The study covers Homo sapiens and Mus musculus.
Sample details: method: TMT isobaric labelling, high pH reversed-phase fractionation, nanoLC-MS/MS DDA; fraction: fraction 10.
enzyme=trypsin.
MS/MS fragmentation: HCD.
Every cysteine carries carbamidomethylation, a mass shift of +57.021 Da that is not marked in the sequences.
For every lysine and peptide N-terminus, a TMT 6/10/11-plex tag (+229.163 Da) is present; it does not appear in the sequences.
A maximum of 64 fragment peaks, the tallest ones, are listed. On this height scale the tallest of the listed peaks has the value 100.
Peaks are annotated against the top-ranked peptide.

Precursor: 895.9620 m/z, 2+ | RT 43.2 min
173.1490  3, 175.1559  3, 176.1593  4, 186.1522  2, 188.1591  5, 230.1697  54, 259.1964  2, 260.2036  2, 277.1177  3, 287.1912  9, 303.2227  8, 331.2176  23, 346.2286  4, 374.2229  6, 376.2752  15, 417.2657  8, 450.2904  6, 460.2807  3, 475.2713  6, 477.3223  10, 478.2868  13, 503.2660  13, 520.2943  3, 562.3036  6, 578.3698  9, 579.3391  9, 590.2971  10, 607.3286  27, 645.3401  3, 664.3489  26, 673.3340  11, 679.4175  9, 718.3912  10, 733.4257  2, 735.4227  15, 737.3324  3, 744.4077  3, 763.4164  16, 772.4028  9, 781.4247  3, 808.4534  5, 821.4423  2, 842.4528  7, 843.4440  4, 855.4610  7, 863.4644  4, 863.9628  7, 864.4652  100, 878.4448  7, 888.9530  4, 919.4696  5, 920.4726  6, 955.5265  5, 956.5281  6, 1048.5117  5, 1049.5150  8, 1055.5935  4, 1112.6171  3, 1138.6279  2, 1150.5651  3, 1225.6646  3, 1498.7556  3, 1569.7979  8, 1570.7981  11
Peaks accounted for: {"230.17": "intact tag", "376.28": "y1", "503.27": "b3", "673.33": "b5-CH4SO", "477.32": "y2", "590.30": "b4", "679.42": "y4", "287.19": "b1", "772.40": "b6-CH4SO", "578.37": "y3", "863.96": "precursor-CH4SO++", "374.22": "b2", "562.30": "a4", "475.27": "a3", "920.47": "b7-CH4SO isotope", "808.45": "y5", "919.47": "b7-CH4SO", "955.53": "y6", "1048.51": "b8-CH4SO", "346.23": "a2", "737.33": "b5", "259.20": "a1"}
Proposed peptide: GSESM(+15.99)VFETTTK (99%)
Elemental formula: C71[13C]8H129N15[15N]2O27S; Taxon: Mus musculus; Neutral mass: 1789.909 Da; Residues whose order the peaks leave open: none